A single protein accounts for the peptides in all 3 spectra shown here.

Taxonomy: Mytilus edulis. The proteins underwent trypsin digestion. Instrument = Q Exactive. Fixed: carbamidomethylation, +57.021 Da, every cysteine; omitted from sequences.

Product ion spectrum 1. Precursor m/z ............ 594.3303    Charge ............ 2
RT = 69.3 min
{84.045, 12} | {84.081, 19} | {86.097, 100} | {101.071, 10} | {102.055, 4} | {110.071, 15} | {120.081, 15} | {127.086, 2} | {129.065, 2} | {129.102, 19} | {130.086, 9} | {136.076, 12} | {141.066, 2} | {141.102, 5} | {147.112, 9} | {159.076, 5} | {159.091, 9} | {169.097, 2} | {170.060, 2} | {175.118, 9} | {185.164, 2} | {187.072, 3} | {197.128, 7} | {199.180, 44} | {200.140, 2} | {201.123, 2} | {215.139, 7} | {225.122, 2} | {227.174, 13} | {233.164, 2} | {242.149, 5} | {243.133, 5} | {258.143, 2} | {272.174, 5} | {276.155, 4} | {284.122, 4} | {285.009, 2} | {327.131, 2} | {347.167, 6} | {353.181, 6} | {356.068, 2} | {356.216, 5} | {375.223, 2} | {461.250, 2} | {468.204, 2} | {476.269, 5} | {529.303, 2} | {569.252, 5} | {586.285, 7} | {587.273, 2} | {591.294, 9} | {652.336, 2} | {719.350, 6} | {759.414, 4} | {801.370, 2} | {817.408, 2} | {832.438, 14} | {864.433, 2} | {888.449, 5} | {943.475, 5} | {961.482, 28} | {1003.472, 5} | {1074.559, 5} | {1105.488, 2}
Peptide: IIELQDTVEK - 99%
Fragment ions: Imm-L/I 86.097, a2 199.180, y8 961.482, Imm-K-NH3 84.081, y1-H2O 129.102, y7 832.438, b2 227.174, Imm-E-H2O 84.045, Imm-Q 101.071, y1 147.112, y1-NH3 130.086, y5 591.294, IE-CO internal 215.139, y6 719.350, IE internal 243.133, y4 476.269, y8-H2O 943.475, b3 356.216, y9 1074.559, LQ internal 242.149, Imm-E 102.055, y2 276.155, TV internal 201.123, y3 375.223, IE-H2O internal 225.122, y2-H2O 258.143
Probably mixed in: KGQFIGQIDAGSPADAGGLKDGDR/4 at m/z 594.05, with y1 175.118, y3 347.167, b4 461.250, b7 759.414, y8 817.408, y9 888.449, y10 1003.472

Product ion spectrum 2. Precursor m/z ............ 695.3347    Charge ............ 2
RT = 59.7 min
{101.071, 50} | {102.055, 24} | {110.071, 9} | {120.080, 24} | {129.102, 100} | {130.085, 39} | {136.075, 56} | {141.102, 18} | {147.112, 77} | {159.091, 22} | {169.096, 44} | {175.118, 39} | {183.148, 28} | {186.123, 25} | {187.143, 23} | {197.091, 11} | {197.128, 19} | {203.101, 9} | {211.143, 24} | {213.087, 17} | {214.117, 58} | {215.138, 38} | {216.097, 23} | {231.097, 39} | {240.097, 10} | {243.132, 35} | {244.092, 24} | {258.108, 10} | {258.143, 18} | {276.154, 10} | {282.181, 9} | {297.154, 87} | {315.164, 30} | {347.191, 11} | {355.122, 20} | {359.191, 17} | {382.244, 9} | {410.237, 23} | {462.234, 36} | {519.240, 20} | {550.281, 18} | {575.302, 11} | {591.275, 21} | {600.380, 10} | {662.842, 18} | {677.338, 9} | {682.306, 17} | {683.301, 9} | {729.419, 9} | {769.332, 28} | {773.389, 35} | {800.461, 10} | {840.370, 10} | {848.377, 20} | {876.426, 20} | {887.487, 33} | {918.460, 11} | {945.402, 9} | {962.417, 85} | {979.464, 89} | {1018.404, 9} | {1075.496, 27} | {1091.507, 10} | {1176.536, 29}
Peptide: VNTLNEQEWEK - 99%
Fragment ions: y1-H2O 129.102, b3-H2O 297.154, y7 962.417, y1 147.112, b2 214.117, Imm-Q 101.071, y1-NH3 130.085, y3 462.234, b3 315.164, y9 1176.536, y8 1075.496, a2 186.123, Imm-E 102.055, b4-H2O 410.237, Imm-W 159.091, y4 591.275, y6 848.377, y2-H2O 258.143, b2-NH3 197.091, y2 276.154
Probably mixed in: IPAQPISYGDAEK/2 at m/z 694.86, with b2 211.143, b3 282.181, y3 347.191, y5 519.240, y6 682.306, y7 769.332, y9 979.464

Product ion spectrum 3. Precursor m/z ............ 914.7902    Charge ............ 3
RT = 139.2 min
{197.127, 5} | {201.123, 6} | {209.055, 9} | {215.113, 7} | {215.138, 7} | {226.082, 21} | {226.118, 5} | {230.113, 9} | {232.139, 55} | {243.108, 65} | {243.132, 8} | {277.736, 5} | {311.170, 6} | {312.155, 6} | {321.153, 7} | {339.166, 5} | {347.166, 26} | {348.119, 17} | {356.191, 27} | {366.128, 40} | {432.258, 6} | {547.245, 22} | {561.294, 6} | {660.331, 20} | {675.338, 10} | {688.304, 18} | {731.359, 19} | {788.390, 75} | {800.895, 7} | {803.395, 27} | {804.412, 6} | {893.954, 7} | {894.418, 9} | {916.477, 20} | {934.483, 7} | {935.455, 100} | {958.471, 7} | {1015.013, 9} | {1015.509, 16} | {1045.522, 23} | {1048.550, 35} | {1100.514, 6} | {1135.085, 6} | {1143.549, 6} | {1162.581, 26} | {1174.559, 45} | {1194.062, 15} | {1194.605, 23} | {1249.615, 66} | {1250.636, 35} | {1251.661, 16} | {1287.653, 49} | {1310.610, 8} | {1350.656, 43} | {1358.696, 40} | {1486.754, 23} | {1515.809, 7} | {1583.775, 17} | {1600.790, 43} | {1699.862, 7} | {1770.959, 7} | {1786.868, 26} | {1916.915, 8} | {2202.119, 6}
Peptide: NQLTQELESVNQALEEIQNEKER - 99%
Fragment ions: b2 243.108, y10 1287.653, y9 1174.559, y13 1600.790, y11 1358.696, y21 2+ 1250.636, b3 356.191, y6 803.395, y15 1786.868, y12 1486.754, y8 1045.522, b2-NH3 226.082, y7 916.477, y13-NH3 1583.775, y17 2+ isotope 1015.509, y5 675.338, TQ internal 230.113, y17 2+ 1015.013, EL internal 243.132, y15 2+ 893.954, a2 215.113, y16 2+ 958.471, LT internal 215.138, y14 1699.862, y13 2+ 800.895, y19 2+ 1143.549, y3 432.258, y4 561.294, b3-NH3 339.166, LT-H2O internal 197.127

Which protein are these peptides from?
Liprin-alpha-3,Liprin-alpha-1,Kazrin,Liprin-alpha -2,Liprin-alpha,Liprin-alpha-4 (MEDL_61073, A0A8S3UUT9).

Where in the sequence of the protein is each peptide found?
IIELQDTVEK (252-261), NQLTQELESVNQALEEIQNEKER (477-499), VNTLNEQEWEK (555-565).

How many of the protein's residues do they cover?
The protein has 1149 residues and they cover 44 of them (4%).